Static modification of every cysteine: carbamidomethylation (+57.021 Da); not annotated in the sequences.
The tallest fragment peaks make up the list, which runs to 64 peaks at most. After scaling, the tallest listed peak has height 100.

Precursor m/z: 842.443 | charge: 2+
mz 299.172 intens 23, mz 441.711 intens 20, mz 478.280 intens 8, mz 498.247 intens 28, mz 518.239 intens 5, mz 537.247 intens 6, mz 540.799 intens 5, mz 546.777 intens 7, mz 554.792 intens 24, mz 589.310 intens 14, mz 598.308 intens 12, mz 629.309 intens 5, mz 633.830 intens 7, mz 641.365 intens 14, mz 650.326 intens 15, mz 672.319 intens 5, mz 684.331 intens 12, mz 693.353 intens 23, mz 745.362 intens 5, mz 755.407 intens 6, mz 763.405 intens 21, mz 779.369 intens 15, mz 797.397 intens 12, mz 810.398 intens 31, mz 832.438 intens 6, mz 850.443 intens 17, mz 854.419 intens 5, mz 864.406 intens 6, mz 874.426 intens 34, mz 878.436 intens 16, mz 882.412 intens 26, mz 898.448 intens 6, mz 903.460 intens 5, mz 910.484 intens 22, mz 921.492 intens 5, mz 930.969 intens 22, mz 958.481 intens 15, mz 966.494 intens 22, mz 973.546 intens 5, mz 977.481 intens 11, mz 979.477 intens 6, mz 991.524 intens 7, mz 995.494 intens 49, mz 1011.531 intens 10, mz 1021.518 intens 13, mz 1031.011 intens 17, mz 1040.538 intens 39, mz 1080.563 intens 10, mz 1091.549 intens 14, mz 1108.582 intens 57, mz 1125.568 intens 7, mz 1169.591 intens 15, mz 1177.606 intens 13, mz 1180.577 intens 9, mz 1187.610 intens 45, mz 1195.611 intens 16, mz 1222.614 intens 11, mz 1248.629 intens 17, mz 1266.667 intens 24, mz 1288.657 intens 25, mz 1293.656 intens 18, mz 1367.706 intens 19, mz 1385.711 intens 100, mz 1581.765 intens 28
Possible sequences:
- LANPTFGDLNHLISAT (confidence 99%)
Modifications: none; Calculated monoisotopic mass: 1682.8628 Da; Cleavages seen: 8 of 15; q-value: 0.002; Measured neutral mass: 1682.871 Da; Cleavage: one end was not made by the enzyme
Fragment assignments: {"b3": 299.172, "internal LNHL": 478.280, "y6": 641.365, "b7-17": 684.331, "y13^2+": 693.353, "y7": 755.407, "y9-17": 966.494, "y10": 1040.538, "y11-18": 1169.591, "b11": 1180.577, "y11": 1187.610, "y12": 1288.657, "b12": 1293.656, "y13-18": 1367.706, "y13": 1385.711}

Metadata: The origin of the sample is Arabidopsis thaliana. Sample conditions: material: rosette leaf, StrepTactin affinity eluate. The proteins had been digested by trypsin. Which instrument? Q Exactive.